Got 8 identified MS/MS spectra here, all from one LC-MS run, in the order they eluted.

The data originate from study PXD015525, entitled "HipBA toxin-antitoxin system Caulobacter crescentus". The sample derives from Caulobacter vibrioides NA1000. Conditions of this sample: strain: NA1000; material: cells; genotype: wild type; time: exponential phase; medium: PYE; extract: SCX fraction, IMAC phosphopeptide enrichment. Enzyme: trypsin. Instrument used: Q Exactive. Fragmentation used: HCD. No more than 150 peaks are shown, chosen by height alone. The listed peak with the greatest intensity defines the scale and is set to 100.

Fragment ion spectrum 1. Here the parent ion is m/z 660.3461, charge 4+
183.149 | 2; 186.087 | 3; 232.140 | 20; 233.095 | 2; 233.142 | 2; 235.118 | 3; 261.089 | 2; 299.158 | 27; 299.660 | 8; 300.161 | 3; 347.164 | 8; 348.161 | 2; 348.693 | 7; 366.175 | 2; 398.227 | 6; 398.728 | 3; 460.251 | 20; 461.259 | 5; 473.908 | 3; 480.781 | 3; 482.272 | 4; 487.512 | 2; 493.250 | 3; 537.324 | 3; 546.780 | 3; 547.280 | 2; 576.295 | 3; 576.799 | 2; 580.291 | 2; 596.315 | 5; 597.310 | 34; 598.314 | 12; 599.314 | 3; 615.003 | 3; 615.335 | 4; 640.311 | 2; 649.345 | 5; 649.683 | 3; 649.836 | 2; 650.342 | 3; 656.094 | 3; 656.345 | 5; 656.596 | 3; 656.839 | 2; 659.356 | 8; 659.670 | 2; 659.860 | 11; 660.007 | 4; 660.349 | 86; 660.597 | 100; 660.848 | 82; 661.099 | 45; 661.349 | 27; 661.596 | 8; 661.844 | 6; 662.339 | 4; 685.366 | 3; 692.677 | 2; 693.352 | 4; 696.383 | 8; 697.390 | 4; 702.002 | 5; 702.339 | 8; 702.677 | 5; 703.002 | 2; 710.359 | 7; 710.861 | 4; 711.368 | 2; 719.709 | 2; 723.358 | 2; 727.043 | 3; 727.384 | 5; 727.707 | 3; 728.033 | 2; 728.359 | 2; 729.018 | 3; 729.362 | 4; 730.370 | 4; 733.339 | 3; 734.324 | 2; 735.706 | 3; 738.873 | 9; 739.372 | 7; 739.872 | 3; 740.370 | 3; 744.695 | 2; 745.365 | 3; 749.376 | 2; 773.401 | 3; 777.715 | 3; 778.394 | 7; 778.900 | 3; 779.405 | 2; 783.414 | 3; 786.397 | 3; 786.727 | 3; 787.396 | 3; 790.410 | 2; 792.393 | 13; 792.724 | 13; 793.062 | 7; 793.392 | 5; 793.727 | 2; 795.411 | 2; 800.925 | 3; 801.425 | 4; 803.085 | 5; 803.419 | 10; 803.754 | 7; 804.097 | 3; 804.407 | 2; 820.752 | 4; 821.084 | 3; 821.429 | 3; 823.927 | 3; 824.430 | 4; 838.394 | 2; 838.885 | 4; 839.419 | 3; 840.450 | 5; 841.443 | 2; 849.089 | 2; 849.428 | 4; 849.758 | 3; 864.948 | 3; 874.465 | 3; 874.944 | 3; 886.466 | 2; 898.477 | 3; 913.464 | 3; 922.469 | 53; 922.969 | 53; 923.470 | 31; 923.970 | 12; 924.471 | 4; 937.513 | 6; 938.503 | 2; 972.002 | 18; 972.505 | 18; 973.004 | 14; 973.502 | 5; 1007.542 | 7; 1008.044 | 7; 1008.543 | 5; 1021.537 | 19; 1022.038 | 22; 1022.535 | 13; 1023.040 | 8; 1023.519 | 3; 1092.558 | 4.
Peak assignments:
232.140,y2 +GR
347.164,y3 +D
460.251,y4 +L
597.310,y5 +H
299.158,y5 2+
696.383,y6 +V
348.693,y6 2+
398.227,y7 2+ +V
649.345,y18 3+
800.925,b14 2+
864.948,b16 2+ +AG
922.469,b17 2+ +D
972.002,b18 2+ +V
1021.537,b19 2+ +V
727.043,b20 3+ +H
803.085,b22 3+ +LD
886.466,y17-H2O 2+
913.464,b17-H2O 2+
656.094,precursor-NH3 4+
660.349,precursor 4+
186.087,internal-QG
366.175,internal-HLD
233.142,y2 isotope
299.660,y5 2+ isotope
300.161,y5 2+ 2nd isotope
398.728,y7 2+ isotope
461.259,y4 isotope
598.314,y5 isotope
599.314,y5 2nd isotope
649.683,y18 3+ isotope
656.345,precursor-NH3 4+ isotope
656.596,precursor-NH3 4+ 2nd isotope
660.597,precursor 4+ isotope
660.848,precursor 4+ 2nd isotope
661.099,precursor 4+ 3rd isotope
697.390,y6 isotope
727.384,b20 3+ isotope
801.425,b14 2+ isotope
803.419,b22 3+ isotope
803.754,b22 3+ 2nd isotope
922.969,b17 2+ isotope
923.470,b17 2+ 2nd isotope
923.970,b17 2+ 3rd isotope
972.505,b18 2+ isotope
973.004,b18 2+ 2nd isotope
973.502,b18 2+ 3rd isotope
1022.038,b19 2+ isotope
1022.535,b19 2+ 2nd isotope
1023.040,b19 2+ 3rd isotope
Top hit: YTTVIDRIRPQGAEAGDVVHLDGR
Estimated confidence: highly likely, 90%
Precursor error: -2.7 ppm; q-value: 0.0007; Protein's organism: Caulobacter vibrioides; Stretches of unproven order: Y1-D6, R7-E14, A15-G16, G23-R24

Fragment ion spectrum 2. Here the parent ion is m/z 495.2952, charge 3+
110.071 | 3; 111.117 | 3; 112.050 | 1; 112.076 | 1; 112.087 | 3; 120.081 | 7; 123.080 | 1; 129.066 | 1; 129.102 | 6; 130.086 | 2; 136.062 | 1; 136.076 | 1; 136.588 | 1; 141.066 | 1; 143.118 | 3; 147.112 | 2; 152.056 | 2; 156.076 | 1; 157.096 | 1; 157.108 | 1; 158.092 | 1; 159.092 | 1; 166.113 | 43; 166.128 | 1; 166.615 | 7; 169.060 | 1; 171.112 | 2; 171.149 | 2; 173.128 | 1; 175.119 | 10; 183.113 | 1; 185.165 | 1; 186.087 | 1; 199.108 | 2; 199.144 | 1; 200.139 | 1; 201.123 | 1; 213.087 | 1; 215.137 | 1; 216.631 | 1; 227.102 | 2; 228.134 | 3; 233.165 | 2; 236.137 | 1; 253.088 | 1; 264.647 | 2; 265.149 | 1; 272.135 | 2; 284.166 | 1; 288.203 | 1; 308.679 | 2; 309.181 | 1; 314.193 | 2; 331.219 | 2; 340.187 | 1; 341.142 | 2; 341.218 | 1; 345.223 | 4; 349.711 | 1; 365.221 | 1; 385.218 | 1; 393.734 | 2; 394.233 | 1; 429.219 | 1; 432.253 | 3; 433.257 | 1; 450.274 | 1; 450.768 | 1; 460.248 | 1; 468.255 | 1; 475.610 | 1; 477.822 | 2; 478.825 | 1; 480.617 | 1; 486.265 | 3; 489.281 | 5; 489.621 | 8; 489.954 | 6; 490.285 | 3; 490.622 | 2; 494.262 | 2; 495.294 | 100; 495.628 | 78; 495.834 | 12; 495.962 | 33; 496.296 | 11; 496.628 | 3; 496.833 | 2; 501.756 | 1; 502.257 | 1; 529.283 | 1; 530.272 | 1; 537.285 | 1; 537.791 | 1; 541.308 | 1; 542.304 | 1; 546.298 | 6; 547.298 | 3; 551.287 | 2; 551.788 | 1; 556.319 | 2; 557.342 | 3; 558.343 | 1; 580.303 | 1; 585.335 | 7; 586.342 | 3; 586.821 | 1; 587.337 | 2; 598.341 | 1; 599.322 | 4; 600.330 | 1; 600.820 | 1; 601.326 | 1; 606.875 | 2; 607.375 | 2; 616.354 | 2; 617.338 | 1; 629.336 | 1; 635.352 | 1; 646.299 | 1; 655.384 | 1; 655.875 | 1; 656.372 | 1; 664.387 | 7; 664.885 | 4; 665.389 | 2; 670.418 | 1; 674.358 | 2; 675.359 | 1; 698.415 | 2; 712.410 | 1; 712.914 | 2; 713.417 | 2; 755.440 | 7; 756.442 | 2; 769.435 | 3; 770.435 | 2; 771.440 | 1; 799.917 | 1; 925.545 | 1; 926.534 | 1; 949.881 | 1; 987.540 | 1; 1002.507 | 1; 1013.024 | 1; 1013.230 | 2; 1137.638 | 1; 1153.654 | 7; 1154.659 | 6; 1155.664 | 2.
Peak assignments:
175.119,y1 +R
331.219,y2 +R
166.113,y2 2+
616.354,y5 +GLD
308.679,y5 2+
365.221,y6 2+ +L
393.734,y7 2+ +G
450.274,y8 2+ +L
606.875,y11 2+ +LTV
664.387,y12 2+ +D
272.135,b2 +RD
385.218,b3 +L
486.265,b4 +T
585.335,b5 +V
698.415,b6 +L
349.711,b6 2+
755.440,b7 +G
925.545,b9 +LG
1153.654,b11 +LD
655.384,b12 2+ +R
157.108,y1-H2O
158.092,y1-NH3
314.193,y2-NH3
429.219,y3-NH3
542.304,y4-NH3
598.341,y5-H2O
599.322,y5-NH3
712.410,y6-NH3
769.435,y7-NH3
655.875,y12-NH3 2+
468.255,b4-H2O
284.166,b5-H2O 2+
557.342,a5
489.621,precursor-NH3 3+
495.294,precursor 3+
143.118,internal-LG-CO
171.112,internal-LG
173.128,internal-TV-CO
183.113,internal-TV-H2O
201.123,internal-TV
215.137,internal-LT
228.134,internal-GLG
341.218,internal-LGLG
112.087,immonium R-NH3
166.615,y2 2+ isotope
309.181,y5 2+ isotope
394.233,y7 2+ isotope
489.954,precursor-NH3 3+ isotope
490.285,precursor-NH3 3+ 2nd isotope
490.622,precursor-NH3 3+ 3rd isotope
495.628,precursor 3+ isotope
495.962,precursor 3+ 2nd isotope
496.296,precursor 3+ 3rd isotope
558.343,a5 isotope
586.342,b5 isotope
600.330,y5-NH3 isotope
607.375,y11 2+ isotope
656.372,y12-NH3 2+ isotope
664.885,y12 2+ isotope
665.389,y12 2+ 2nd isotope
756.442,b7 isotope
770.435,y7-NH3 isotope
771.440,y7-NH3 2nd isotope
1154.659,b11 isotope
1155.664,b11 2nd isotope
Top hit: RDLTVLGLGLDRR
Estimated confidence: almost certain, 99%
Precursor error: +0.5 ppm; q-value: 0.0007; Protein's organism: Caulobacter vibrioides; Stretches of unproven order: L10-D11

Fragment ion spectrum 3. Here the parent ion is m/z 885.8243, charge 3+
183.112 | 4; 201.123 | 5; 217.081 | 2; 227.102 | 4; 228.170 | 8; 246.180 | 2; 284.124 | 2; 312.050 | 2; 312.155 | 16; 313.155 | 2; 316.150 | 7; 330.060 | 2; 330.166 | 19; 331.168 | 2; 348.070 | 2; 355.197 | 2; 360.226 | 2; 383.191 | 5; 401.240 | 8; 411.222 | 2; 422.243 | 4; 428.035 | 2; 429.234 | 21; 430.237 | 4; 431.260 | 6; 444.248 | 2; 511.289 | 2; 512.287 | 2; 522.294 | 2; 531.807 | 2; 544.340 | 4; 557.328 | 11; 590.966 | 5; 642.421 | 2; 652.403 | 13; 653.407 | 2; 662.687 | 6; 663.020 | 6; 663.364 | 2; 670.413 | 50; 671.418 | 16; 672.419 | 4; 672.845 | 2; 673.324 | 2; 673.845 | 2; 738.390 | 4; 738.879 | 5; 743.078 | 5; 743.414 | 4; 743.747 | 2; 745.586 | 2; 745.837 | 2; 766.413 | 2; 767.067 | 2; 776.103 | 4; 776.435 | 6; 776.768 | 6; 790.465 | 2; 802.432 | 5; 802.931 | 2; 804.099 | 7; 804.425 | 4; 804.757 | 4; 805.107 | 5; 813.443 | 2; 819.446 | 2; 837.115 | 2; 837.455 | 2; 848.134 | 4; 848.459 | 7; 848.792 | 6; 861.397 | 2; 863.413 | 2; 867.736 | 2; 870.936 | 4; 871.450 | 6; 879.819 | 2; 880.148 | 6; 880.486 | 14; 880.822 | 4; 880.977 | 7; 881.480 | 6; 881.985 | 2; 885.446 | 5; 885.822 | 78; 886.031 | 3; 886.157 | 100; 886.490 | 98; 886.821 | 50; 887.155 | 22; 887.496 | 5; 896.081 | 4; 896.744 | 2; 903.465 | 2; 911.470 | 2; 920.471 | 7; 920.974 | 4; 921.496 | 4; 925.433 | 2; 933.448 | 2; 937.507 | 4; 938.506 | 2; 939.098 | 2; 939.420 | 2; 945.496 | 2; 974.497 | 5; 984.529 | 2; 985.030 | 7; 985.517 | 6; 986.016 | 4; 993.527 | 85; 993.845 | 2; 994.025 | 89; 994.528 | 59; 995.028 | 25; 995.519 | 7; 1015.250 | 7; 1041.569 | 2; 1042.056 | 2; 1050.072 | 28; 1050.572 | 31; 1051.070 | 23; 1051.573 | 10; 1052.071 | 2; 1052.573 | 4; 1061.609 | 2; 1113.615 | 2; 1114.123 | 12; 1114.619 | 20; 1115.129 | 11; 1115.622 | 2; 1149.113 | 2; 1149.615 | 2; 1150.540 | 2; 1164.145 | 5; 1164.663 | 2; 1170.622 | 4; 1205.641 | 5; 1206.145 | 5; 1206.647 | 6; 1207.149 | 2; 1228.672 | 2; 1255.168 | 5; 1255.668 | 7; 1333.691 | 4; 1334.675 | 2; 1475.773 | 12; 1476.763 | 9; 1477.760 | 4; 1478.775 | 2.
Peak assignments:
246.180,y2 +VK
360.226,y3 +N
431.260,y4 +A
544.340,y5 +I
1061.609,y9
1475.773,y13
738.390,y13 2+
802.432,y14 2+ +K
880.486,y16 2+ +GV
993.527,y18 2+ +PE
1050.072,y19 2+ +L
1114.123,y20 2+ +K
776.103,y21 3+ +V
201.123,b2 +IS
330.166,b3 +E
429.234,b4 +V
557.328,b5 +K
670.413,b6 +L
1205.641,b22 2+
1255.168,b23 2+ +V
228.170,y2-H2O
444.248,y8-H2O 2+
984.529,y18-H2O 2+
183.112,b2-H2O
312.155,b3-H2O
411.222,b4-H2O
652.403,b6-H2O
401.240,a4
642.421,a6
879.819,precursor-H2O 3+
880.148,precursor-NH3 3+
885.822,precursor 3+
217.081,internal-SE
227.102,internal-PE
284.124,internal-PEG
316.150,internal-SEV
383.191,internal-PEGV
511.289,internal-PEGVK
313.155,b3-H2O isotope
331.168,b3 isotope
430.237,b4 isotope
512.287,internal-PEGVK isotope
653.407,b6-H2O isotope
671.418,b6 isotope
672.419,b6 2nd isotope
776.435,y21 3+ isotope
776.768,y21 3+ 2nd isotope
802.931,y14 2+ isotope
886.157,precursor 3+ isotope
886.490,precursor 3+ 2nd isotope
886.821,precursor 3+ 3rd isotope
994.025,y18 2+ isotope
994.528,y18 2+ 2nd isotope
995.028,y18 2+ 3rd isotope
1050.572,y19 2+ isotope
1051.070,y19 2+ 2nd isotope
1051.573,y19 2+ 3rd isotope
1114.619,y20 2+ isotope
1115.129,y20 2+ 2nd isotope
1115.622,y20 2+ 3rd isotope
1206.145,b22 2+ isotope
1206.647,b22 2+ 2nd isotope
1207.149,b22 2+ 3rd isotope
1255.668,b23 2+ isotope
Top hit: ISEVKLPEGVKPAMDRDFVIANVK
Estimated confidence: almost certain, 99%
Precursor error: +1.7 ppm; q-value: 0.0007; Protein's organism: Caulobacter vibrioides; Stretches of unproven order: I1-S2, P7-E8, G9-V10, P12-D15, R16-V19

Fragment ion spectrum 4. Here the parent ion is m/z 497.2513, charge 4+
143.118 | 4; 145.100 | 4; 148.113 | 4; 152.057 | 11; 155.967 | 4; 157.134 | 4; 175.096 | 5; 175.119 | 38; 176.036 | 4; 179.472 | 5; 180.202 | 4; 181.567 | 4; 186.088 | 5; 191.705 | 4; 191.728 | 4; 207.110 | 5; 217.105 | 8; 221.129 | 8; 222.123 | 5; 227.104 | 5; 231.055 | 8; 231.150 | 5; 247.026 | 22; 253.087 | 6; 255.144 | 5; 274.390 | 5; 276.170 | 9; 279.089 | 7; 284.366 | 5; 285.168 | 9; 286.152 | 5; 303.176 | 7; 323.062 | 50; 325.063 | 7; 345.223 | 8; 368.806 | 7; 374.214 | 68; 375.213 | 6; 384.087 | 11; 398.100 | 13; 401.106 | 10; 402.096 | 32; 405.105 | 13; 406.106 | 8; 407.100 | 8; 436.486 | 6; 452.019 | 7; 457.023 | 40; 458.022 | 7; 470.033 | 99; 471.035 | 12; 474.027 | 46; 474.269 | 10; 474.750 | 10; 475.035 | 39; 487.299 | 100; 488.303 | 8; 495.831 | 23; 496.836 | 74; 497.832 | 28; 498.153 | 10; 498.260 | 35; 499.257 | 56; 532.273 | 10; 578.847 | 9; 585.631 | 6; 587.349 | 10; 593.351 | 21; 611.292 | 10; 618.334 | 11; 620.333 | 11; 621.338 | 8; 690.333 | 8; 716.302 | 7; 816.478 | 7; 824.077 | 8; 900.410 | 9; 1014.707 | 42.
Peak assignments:
175.119,y1 +R
303.176,y2 +Q
374.214,y3 +A
487.299,y4 +L
618.334,y5 +M
276.170,b2 +KF
611.292,b10 2+
285.168,y2-H2O
286.152,y2-NH3
345.223,a3
488.303,y4 isotope
Top hit: KFPM[Oxidation]LSKDEEFMLAQR
Estimated confidence: highly likely, 85%
Lower-ranked matches: other - less likely, 15%
Precursor error: +0.5 ppm; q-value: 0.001; Protein's organism: Caulobacter vibrioides; Stretches of unproven order: K1-F2, P3-E10

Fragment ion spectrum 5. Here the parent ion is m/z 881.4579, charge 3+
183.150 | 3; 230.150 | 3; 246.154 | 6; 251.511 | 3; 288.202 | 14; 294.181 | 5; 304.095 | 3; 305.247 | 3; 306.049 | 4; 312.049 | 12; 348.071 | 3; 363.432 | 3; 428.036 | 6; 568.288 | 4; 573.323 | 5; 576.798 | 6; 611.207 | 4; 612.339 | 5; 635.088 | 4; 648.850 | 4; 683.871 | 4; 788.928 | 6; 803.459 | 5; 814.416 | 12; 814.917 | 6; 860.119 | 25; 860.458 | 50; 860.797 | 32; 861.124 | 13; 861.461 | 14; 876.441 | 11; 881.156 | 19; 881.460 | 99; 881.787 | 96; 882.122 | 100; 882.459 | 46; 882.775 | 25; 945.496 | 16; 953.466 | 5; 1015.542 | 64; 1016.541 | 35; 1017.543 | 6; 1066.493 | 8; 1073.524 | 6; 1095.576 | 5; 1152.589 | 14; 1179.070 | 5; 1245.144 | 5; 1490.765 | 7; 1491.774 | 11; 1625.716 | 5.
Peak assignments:
288.202,y2 +IR
803.459,y7
1015.542,y9 +PD
1152.589,y10 +H
576.798,y10 2+
683.871,y12 2+ +TI
788.928,y14 2+ +PL
1066.493,b9
1490.765,b13
814.416,b14 2+ +H
568.288,y10-NH3 2+
860.119,precursor-CH4SO 3+
881.460,precursor 3+
814.917,b14 2+ isotope
860.458,precursor-CH4SO 3+ isotope
860.797,precursor-CH4SO 3+ 2nd isotope
861.124,precursor-CH4SO 3+ 3rd isotope
881.787,precursor 3+ isotope
882.122,precursor 3+ 2nd isotope
882.459,precursor 3+ 3rd isotope
1016.541,y9 isotope
1017.543,y9 2nd isotope
1491.774,b13 isotope
Top hit: RYESGM[Oxidation]VINPLTIHPDTTLAEIR
Estimated confidence: highly likely, 90%
Precursor error: -0.6 ppm; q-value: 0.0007; Protein's organism: Caulobacter vibrioides; Stretches of unproven order: R1-N9, P10-L11, T12-I13, P15-D16, T17-E21, I22-R23

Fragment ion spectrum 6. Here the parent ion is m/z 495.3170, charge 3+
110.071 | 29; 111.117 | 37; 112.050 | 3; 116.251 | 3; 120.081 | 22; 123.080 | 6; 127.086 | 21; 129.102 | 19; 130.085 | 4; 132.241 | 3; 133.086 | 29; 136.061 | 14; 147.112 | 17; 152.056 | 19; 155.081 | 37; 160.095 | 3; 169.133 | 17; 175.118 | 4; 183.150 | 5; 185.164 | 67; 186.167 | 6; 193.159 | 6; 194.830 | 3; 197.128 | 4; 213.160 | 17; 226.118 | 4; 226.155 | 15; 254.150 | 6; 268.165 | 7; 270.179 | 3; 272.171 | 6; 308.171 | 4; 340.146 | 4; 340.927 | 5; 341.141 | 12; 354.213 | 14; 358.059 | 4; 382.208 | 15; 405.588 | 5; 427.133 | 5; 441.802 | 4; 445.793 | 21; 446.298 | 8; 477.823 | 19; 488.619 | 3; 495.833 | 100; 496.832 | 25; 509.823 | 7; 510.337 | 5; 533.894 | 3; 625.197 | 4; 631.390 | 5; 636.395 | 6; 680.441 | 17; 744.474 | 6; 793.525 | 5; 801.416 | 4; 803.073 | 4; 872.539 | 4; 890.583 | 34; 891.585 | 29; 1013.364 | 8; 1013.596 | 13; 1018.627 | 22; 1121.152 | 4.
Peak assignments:
147.112,y1 +K
510.337,y4 +HLI
680.441,y6 +GL
793.525,y7 +I
890.583,y8 +P
445.793,y8 2+
1018.627,y10 +GA
509.823,y10 2+
405.588,y12 3+ +PV
636.395,y13 2+ +G
213.160,b2 +VL
270.179,b3 +G
129.102,y1-H2O
130.085,y1-NH3
185.164,a2
226.118,internal-GAP
254.150,internal-GPV
268.165,internal-LGP
308.171,internal-GLH
631.390,internal-PIGLHL
110.071,immonium H
186.167,a2 isotope
446.298,y8 2+ isotope
891.585,y8 isotope
Top hit: VLGPVGAPIGLHLIK
Estimated confidence: almost certain, 99%
Precursor error: +0.4 ppm; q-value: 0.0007; Protein's organism: Caulobacter vibrioides; Stretches of unproven order: V1-L2, P4-V5, G6-A7, G10-L11, H12-I14

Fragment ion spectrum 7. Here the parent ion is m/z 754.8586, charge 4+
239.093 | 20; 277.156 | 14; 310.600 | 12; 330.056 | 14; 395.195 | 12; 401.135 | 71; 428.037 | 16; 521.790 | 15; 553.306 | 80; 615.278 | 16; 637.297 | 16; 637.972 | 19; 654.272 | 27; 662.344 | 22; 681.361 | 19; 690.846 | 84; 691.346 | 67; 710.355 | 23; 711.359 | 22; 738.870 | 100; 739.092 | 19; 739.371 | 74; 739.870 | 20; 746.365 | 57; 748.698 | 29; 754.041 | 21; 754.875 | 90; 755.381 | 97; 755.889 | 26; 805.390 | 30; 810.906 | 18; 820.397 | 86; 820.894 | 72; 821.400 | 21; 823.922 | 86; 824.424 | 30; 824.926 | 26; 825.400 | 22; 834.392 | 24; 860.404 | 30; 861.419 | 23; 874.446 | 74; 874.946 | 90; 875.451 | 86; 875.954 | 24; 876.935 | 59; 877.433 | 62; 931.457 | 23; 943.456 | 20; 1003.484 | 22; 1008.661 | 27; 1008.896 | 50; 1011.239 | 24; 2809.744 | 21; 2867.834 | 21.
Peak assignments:
553.306,y5
277.156,y5 2+
681.361,y7 +GA
662.344,y12 2+
690.846,y13 2+ +G
820.397,y15 2+ +MQ
876.935,y16 2+ +L
395.195,b8 2+
860.404,b9 +A
931.457,b10 +A
746.365,y14-NH3 2+
691.346,y13 2+ isotope
820.894,y15 2+ isotope
821.400,y15 2+ 2nd isotope
877.433,y16 2+ isotope
Top hit: [Gln->pyro-Glu]-QPIHAMAGAAADM[Oxidation]LMQGVEREEGAPPPSR
Estimated confidence: highly likely, 90%
Precursor error: +1.7 ppm; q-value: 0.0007; Protein's organism: Caulobacter vibrioides; Stretches of unproven order: Q1-G8, A11-M13, M15-Q16, V18-E22, G23-A24, P25-R29

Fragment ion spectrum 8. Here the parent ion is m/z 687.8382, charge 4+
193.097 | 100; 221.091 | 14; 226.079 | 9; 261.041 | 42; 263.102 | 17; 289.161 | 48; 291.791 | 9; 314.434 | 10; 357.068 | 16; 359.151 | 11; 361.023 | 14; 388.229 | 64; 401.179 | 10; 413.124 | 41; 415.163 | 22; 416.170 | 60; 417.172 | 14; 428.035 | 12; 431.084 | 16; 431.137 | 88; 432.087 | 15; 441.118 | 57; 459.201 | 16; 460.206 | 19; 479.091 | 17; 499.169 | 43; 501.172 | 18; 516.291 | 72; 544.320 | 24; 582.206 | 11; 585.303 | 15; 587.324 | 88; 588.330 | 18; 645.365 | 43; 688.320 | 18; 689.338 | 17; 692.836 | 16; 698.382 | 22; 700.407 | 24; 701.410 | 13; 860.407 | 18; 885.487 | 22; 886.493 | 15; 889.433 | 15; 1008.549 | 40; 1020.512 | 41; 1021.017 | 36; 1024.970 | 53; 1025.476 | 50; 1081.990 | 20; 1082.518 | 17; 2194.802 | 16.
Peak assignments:
289.161,y3 +GGR
388.229,y4 +V
516.291,y5 +Q
587.324,y6 +A
700.407,y7 +L
885.487,y9 +GQ
221.091,b2 +GY
1024.970,b18 2+
193.097,a2
588.330,y6 isotope
701.410,y7 isotope
886.493,y9 isotope
1025.476,b18 2+ isotope
Top hit: GYFDEPALERFHAAMQGQLAQVGGR
Estimated confidence: highly likely, 90%
Precursor error: -0.0 ppm; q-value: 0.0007; Protein's organism: Caulobacter vibrioides; Stretches of unproven order: G1-Y2, F3-Q16, G17-Q18, G23-R25